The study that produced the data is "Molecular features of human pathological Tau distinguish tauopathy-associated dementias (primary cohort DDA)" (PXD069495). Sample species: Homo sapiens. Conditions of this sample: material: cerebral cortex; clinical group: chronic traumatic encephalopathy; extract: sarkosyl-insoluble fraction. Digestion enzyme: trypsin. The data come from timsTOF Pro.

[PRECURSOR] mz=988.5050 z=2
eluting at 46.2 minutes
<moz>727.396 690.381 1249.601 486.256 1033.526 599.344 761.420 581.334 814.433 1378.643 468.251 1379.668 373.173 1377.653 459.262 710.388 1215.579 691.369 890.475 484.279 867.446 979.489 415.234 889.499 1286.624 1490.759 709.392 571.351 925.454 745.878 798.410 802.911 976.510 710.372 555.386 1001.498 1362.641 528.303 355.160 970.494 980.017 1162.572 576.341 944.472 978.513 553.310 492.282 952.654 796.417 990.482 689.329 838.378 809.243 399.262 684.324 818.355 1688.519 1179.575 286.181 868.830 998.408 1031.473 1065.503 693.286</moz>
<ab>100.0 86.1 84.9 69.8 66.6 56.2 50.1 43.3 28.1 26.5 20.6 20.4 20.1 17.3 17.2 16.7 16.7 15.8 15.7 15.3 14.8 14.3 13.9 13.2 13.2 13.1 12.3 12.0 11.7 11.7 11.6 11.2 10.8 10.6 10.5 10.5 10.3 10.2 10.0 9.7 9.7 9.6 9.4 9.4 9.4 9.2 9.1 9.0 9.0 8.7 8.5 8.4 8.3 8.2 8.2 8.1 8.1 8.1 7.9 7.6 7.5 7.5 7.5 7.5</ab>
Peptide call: TAAELLQSQ(+0.98)GSQAGGSQTLK
Confidence: high
Modifications: deamidation on Q9 | Calculated monoisotopic mass: 1974.9858 Da | Precursor error: +4.9 ppm | Explained intensity: 67% | Bonds covered: 10 of 19 | Protein match: Septin-6 (SEPTIN6, Q14141) | Protein positions: 401-420 | Precursor neutral mass: 1974.995 Da | Residues the ladder does not order: T1-E4, S11-Q12, S16-K20
Marked peaks:
y5	576.341
y7 +GG	690.381
y8 +A	761.420
y10 +SQ	976.510
y11 +G	1033.526
y12 +Q(+0.98)	1162.572
y13 +S	1249.601
y14 +Q	1377.653
y14++	689.329
y15 +L	1490.759
y15++	745.878
b4	373.173
b5 +L	486.256
b6 +L	599.344
b7 +Q	727.396
b8 +S	814.433
b12	1215.579
b13 +A	1286.624
b4-H2O	355.160
b5-H2O	468.251
b6-H2O	581.334
b7-H2O	709.392
b7-NH3	710.372
b8-H2O	796.417
b9-H2O	925.454
p-H2O++	979.489
internal ELLQ	484.279